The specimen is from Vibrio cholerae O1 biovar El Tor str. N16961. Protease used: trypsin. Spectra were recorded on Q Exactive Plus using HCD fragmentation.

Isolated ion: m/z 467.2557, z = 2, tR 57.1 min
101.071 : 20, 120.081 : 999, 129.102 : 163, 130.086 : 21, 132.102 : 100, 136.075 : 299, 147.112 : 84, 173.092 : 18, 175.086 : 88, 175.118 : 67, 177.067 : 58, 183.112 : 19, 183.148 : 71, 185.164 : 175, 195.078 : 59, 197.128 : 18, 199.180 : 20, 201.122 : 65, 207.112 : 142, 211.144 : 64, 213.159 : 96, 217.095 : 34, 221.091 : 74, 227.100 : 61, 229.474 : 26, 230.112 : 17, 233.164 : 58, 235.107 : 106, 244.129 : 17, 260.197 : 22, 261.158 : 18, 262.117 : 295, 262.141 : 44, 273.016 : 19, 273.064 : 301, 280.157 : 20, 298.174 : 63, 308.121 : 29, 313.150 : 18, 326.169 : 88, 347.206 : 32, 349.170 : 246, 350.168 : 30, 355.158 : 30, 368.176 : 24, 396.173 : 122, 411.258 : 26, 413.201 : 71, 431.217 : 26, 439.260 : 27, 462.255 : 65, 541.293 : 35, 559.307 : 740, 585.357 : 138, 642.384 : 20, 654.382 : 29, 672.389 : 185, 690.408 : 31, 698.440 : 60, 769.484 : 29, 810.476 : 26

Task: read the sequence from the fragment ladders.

The precursor at m/z 467.2557, charge 2+, has a neutral mass of 932.497 Da.

The y ions, taken from the C-terminus, build up from water plus a proton (19.018):
y1 147.112: +128.094 = K
y2 262.141: +115.029 = D
y3 349.170: +87.029 = S
y4 462.255: +113.085 = L/I
y5 559.307: +97.052 = P
y6 672.389: +113.082 = L/I
The last y ion falls 261.12 short of MH+, which corresponds to a mass that would fit F + N

Together the steps give {261.12}LPLSDK, with each open stretch written as its mass. L is written for L/I.

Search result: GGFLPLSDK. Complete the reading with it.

261.12 Da is GGF, whose residues add up to 261.111.
Whole peptide: calculated 932.497 Da, measured 932.497.

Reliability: 0.99
Peak annotations: 120.081: immonium F, 559.307: y5+, 262.117: b3+, 349.170: y3+, 672.389: y6+, 129.102: y1-H2O+, 147.112: y1+, 183.148: internal LP-CO, 413.201: internal PLSD, 201.122: internal LS, 462.255: y4+, 211.144: internal LP, 298.174: internal PLS, 233.164: internal FL-CO, 262.141: y2+, 541.293: y5-H2O+, 654.382: y6-H2O+, 411.258: internal LPLS, 130.086: y1-NH3+, 280.157: y5++, 183.112: internal LS-H2O, 261.158: internal FL, 244.129: y2-H2O+